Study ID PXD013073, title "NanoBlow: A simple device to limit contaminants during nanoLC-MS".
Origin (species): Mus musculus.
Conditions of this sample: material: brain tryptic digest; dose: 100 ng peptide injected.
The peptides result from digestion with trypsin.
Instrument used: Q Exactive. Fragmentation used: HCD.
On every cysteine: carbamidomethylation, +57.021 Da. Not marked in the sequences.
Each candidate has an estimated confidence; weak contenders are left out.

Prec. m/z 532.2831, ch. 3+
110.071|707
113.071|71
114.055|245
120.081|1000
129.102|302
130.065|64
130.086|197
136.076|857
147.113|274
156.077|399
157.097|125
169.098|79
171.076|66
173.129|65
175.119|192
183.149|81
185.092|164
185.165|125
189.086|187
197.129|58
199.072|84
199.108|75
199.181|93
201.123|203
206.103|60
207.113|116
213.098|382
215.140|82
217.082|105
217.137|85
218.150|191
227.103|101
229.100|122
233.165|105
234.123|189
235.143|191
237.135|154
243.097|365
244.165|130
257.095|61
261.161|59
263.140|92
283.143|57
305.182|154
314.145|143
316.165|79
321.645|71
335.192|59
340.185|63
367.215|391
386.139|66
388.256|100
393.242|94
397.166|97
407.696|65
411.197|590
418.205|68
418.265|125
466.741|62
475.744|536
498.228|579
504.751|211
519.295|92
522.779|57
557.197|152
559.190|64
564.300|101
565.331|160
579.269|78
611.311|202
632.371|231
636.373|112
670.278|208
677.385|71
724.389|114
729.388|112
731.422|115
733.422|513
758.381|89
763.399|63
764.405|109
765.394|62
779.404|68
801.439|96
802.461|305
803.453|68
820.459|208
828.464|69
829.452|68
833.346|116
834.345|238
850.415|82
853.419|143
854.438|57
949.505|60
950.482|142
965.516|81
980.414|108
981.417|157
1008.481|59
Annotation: [(110.071, "imm(H)"), (129.102, "y1-18"), (130.086, "y1-17"), (147.113, "y1"), (201.123, "y2-17"), (218.150, "y2"), (388.256, "y4"), (418.205, "b7(2+)"), (519.295, "y5"), (729.388, "y13(2+)")]
Ranking:
  HPDKDLEQLMGIAK | 0.90
PTMs: none
Elemental formula: C69H115N19O22S
Precursor mass error: +5.6 ppm
Backbone bonds with an ion: 6 of 13
Measured neutral mass: 1593.827 Da
Stretches of unproven order: P2-E7, Q8-L9, G11-I12